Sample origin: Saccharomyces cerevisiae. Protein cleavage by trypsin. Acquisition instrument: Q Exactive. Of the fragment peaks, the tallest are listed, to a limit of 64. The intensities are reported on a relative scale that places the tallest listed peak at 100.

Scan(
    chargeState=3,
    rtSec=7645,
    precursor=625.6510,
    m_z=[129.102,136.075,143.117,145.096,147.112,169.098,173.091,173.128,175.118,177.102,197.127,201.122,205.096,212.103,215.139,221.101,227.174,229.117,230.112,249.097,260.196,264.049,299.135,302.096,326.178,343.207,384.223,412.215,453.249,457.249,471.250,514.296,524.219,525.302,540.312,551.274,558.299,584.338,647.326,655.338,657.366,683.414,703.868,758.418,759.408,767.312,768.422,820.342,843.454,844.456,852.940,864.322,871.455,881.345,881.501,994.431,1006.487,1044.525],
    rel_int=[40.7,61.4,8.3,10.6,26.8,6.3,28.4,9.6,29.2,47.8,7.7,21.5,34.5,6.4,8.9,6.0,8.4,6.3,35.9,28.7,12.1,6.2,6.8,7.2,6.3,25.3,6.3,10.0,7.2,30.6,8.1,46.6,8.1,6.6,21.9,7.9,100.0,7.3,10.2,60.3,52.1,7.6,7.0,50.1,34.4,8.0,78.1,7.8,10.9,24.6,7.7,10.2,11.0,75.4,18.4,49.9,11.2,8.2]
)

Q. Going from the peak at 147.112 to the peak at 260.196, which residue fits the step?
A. Between the peaks lies a gap of 113.084, matching leucine or isoleucine (L/I), for which the residue mass is 113.084.

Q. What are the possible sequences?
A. DLKPSNILINENC(mmts)DLK
Confidence in the match: 99%

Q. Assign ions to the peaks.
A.
- y1, 147.112
- y2, 260.196
- y4, 524.219
- y7, 881.345
- y8, 994.431
- b2, 229.117
- b6, 655.338
- b7, 768.422
- b8, 881.501
- y1-H2O, 129.102
- y7-NH3, 864.322
- y15-H2O²⁺, 871.455
- a2, 201.122
- int(PSN), 299.135
- int(PSNI), 412.215
- int(PSNIL), 525.302

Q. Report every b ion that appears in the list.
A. b2, b6, b7 and b8.